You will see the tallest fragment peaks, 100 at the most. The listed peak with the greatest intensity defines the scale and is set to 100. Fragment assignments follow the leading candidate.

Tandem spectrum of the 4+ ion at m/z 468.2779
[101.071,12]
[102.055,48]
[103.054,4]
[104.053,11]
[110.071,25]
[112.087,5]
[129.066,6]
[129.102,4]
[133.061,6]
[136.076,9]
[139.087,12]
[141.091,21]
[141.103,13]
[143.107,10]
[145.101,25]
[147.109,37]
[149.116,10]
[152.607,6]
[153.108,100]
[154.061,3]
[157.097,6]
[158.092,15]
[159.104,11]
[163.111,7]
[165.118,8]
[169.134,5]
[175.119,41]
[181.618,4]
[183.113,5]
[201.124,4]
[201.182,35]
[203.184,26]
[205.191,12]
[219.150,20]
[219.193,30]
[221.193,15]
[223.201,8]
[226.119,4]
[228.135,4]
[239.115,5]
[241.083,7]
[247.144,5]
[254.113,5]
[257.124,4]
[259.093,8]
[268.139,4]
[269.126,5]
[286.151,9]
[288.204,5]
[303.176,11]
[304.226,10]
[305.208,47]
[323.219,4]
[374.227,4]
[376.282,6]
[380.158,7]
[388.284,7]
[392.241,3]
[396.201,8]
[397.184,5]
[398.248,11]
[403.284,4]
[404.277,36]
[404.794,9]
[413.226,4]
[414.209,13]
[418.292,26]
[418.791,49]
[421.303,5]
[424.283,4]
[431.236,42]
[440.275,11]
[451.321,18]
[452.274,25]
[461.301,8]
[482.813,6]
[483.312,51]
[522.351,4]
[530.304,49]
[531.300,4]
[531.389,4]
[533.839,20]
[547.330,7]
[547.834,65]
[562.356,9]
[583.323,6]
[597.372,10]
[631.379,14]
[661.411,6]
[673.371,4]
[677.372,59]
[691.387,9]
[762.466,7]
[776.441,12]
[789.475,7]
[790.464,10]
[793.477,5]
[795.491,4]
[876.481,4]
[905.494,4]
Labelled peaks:
175.119 → y1 +R
303.176 → y2 +Q
431.236 → y3 +Q
530.304 → y4 +V
677.372 → y5 +F
776.441 → y6 +V
905.494 → y7 +E
404.277 → b1 +(itraq8)-V
418.791 → b2²⁺ +K(itraq8)
483.312 → b3²⁺ +E
547.834 → b4²⁺ +E
597.372 → b5²⁺ +V
158.092 → y1-NH3
286.151 → y2-NH3
413.226 → y3-H2O
414.209 → y3-NH3
376.282 → a1
691.387 → int(K(itraq8)EE)
790.464 → int(K(itraq8)EEV)
101.071 → Imm-Q
102.055 → Imm-E
112.087 → Imm-R-NH3
Candidates, best first:
#1 (itraq8)-VK(itraq8)EEVFVQQR (99%)
Chemical formula: C70[13C]14H140N22[15N]2O23
Theoretical neutral mass: 1869.0934 Da
Precursor mass error: -5.8 ppm
Backbone bonds with an ion: 9 of 9
Stretches of unproven order: none

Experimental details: Derived from Capra hircus. Sample details: strain: Anhui white goat; material: ovary; itraq mix: prepubertal and pubertal ovaries. Proteins were digested with trypsin. Note that the instrument was Q Exactive HF.